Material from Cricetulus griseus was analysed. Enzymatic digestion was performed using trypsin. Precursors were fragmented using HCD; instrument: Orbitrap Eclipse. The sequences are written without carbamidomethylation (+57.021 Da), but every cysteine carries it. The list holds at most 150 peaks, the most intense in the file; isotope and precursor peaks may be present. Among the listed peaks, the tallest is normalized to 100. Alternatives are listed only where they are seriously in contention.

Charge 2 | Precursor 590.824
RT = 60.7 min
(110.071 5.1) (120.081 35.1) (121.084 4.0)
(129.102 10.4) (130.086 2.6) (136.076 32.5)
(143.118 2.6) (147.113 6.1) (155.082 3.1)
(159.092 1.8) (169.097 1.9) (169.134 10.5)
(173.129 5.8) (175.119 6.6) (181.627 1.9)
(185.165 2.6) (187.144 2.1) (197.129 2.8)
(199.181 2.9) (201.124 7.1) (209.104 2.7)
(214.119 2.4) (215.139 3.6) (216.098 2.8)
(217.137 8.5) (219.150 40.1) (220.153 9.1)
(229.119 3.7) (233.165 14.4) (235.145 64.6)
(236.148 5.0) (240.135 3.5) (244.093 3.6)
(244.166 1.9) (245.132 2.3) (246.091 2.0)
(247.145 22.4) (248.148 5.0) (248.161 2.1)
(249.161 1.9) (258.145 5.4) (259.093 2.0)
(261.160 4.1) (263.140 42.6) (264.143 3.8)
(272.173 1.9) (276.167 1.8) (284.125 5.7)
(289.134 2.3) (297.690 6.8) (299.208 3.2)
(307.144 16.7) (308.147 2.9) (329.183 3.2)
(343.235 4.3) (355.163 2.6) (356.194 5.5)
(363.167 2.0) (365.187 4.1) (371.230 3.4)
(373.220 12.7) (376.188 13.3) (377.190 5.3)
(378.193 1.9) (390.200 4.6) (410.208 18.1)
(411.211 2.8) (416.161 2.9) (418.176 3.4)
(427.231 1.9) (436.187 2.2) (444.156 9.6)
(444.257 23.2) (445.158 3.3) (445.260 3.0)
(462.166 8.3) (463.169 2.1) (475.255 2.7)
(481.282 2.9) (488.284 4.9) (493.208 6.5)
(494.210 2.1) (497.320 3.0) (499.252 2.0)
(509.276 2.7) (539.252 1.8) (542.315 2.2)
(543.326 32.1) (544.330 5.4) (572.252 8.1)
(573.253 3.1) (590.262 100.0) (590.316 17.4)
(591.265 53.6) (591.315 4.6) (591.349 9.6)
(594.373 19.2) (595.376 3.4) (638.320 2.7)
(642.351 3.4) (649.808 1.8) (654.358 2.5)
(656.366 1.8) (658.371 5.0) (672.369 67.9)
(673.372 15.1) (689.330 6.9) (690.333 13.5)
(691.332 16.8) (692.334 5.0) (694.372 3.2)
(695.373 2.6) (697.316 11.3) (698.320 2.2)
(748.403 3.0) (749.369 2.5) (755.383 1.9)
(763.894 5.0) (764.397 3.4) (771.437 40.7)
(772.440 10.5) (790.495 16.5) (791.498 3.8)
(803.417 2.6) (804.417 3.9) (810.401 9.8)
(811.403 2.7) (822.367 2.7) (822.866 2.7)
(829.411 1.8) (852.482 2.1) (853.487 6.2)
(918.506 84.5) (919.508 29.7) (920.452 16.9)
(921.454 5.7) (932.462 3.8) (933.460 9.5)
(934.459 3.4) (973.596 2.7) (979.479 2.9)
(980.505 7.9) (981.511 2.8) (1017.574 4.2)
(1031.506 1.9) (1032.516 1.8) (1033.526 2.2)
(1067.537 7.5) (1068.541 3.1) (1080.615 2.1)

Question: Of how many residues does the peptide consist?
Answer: Number of residues: 10.

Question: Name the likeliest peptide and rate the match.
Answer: YVFVEVAPTR [confident, 99%]

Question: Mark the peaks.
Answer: y8 918.506; y6 672.369; a2 235.145; b2 263.140; y7 771.437; int. VF-28 219.150; F immonium 120.081; Y immonium 136.076; y5 543.326; y8 iso1 919.508; y4 444.257; int. VF 247.145; b3 410.208; y6 iso1 673.372; int. FVE 376.188; y3 373.220; y7 iso1 772.440; int. VF-28 iso1 220.153; int. VE-28 201.124; y1 175.119; y3-17 356.194; y5 iso1 544.330; int. FVE iso1 377.190; int. VF iso1 248.148; a2 iso1 236.148; y9 1017.574; F immonium iso1 121.084; b2 iso1 264.143; int. VE 229.119; y4 iso1 445.260; a4 481.282; b3 iso1 411.211; b5 638.320; int. VFVE 475.255; b4 509.276; y6-18 654.358; b2-18 245.132; int. FVE iso2 378.193; int. AP 169.097; y4-17 427.231; y2 276.167

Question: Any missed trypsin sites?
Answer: It has none.